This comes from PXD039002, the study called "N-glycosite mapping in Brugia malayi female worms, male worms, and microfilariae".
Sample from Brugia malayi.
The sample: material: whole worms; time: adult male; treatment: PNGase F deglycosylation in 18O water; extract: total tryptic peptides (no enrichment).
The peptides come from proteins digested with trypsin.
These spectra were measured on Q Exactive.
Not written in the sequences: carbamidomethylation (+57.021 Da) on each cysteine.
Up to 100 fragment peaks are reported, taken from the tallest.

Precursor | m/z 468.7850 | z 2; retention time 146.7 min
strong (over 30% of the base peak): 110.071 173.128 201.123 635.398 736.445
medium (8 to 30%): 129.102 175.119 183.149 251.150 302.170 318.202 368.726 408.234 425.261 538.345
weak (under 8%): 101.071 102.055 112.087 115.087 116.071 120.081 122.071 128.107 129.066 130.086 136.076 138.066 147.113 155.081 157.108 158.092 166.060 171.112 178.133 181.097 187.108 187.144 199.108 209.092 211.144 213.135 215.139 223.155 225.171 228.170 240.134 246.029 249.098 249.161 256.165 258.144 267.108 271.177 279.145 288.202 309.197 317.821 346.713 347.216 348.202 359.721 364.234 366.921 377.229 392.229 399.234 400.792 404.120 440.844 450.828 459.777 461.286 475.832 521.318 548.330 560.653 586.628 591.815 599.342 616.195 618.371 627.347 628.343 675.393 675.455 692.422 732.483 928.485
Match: SITPLHLR
How sure: 99%
Modified residues: none | Elemental formula: C42H73N13O11 | Monoisotopic mass: 935.5553 Da | Share of listed intensity explained: 77% | Protein: Choline O-acetyltransferase (bma-cha-1, A0A0H5SEW5) | Residues: 397-404
Labelled peaks:
ion	m/z
a2	173.128
y5	635.398
immonium H	110.071
y6	736.445
b2	201.123
y6(2+)	368.726
y1	175.119
y5(2+)	318.202
y3	425.261
int. LH	251.150
y4	538.345
int. PL-CO	183.149
y3-NH3	408.234
b3	302.170
y2	288.202
int. LH-CO	223.155
int. PLH	348.202
p-H2O(2+)	459.777
y6-H2O(2+)	359.721
int. TP-H2O	181.097
y5-NH3	618.371
int. TP	199.108
y1-NH3	158.092
immonium R-NH3	112.087
int. PLHL	461.286
y2-NH3	271.177
int. PL	211.144
y4-NH3	521.318
int. TP-CO	171.112
int. IT	215.139
int. IT-CO	187.144
int. LHL	364.234
y1-H2O	157.108